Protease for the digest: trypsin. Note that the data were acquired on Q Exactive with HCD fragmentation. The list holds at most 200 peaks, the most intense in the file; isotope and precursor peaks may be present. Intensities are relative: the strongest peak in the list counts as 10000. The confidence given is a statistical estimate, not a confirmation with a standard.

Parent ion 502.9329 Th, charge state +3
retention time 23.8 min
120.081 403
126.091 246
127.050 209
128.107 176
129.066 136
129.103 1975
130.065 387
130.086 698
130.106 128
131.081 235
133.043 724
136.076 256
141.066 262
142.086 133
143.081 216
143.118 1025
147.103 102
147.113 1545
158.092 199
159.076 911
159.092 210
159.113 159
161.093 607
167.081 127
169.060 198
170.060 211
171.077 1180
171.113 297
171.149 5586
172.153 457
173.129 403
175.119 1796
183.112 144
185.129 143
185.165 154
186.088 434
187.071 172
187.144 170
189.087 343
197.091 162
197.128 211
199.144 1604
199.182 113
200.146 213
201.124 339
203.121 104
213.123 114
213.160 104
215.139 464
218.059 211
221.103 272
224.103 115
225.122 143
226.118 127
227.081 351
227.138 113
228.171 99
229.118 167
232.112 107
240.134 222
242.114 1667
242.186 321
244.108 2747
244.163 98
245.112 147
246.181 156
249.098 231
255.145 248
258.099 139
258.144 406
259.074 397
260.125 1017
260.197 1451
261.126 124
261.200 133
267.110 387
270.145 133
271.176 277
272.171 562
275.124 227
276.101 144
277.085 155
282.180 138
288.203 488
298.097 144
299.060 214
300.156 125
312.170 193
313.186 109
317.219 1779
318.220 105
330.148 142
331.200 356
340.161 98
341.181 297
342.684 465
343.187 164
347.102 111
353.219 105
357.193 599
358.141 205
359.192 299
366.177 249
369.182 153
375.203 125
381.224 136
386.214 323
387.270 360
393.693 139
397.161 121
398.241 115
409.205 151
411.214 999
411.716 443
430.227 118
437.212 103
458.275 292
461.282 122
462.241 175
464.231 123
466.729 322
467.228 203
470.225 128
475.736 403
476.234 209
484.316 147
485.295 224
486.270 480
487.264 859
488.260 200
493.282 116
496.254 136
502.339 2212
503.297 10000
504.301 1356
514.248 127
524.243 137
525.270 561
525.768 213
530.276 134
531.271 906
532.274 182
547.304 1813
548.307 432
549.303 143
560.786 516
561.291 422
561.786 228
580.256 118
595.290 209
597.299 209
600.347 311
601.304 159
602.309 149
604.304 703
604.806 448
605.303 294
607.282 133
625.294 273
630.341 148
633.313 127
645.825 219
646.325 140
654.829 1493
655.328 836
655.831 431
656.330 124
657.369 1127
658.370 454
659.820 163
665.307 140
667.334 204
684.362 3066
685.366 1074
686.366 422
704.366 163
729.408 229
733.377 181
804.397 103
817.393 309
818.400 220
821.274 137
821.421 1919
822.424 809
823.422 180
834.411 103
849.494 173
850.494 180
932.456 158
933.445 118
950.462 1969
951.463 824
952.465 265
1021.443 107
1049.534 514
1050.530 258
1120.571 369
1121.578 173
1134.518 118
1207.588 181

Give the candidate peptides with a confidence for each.
VVTSAVEHHC[Carbamidomethyl]VLR - 0.99

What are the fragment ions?
a2 = 171.15; y5 = 684.36; y7 = 950.46; y6 = 821.42; y4 = 547.30; y1 = 175.12; internal TSA-H2O = 242.11; b2 = 199.14; y11++ = 654.83; internal TS-H2O = 171.08; y5 13C = 685.37; internal AV-CO = 143.12; internal TSA = 260.13; y6++ = 411.21; internal SA = 159.08; y11++ 13C = 655.33; y7 13C = 951.46; y6 13C = 822.42; imm. C(cam) = 133.04; y10++ = 604.30; internal TS-CO = 161.09; y8++ = 525.27; y9++ = 560.79; y8 = 1049.53; y2 = 288.20; y5++ = 342.68; a2 13C = 172.15; y10++ 13C = 604.81; y6++ 13C = 411.72; y4 13C = 548.31; y11++ 13C2 = 655.83; y5 13C2 = 686.37; y9++ 13C = 561.29; internal SAV = 258.14; internal VT-CO = 173.13; y7++ = 475.74; internal EH = 267.11; y9 = 1120.57; y3 = 387.27; internal TS = 189.09; internal VT = 201.12; y7-H2O++ = 466.73; internal VTSA = 359.19; internal AV = 171.11; y10++ 13C2 = 605.30; y2-NH3 = 271.18; y7 13C2 = 952.47; internal SA-H2O = 141.07; y8 13C = 1050.53; internal VEH = 366.18; internal SA-CO = 131.08; internal EH-H2O = 249.10; internal HH = 275.12; internal SAV-H2O = 240.13; y11-H2O++ = 645.83; y8++ 13C = 525.77; b2 13C = 200.15; y7++ 13C = 476.23; y5-NH3 = 667.33; y7-H2O++ 13C = 467.23; y1-NH3 = 158.09; y6 13C2 = 823.42; y9 13C = 1121.58; internal VE = 229.12; y5++ 13C = 343.19; y12++ = 704.37; y7-H2O = 932.46; internal VL-CO = 185.17; internal HC[Carbamidomethyl] = 298.10; internal VT-H2O = 183.11; y11-H2O++ 13C = 646.33; b3-H2O = 282.18; y4-NH3 = 530.28; internal AVE = 300.16; internal TSA 13C = 261.13; y11++ 13C3 = 656.33; y7-NH3 = 933.45; internal VL = 213.16; y6-NH3 = 804.40; internal AVEH = 437.21

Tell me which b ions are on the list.
b2.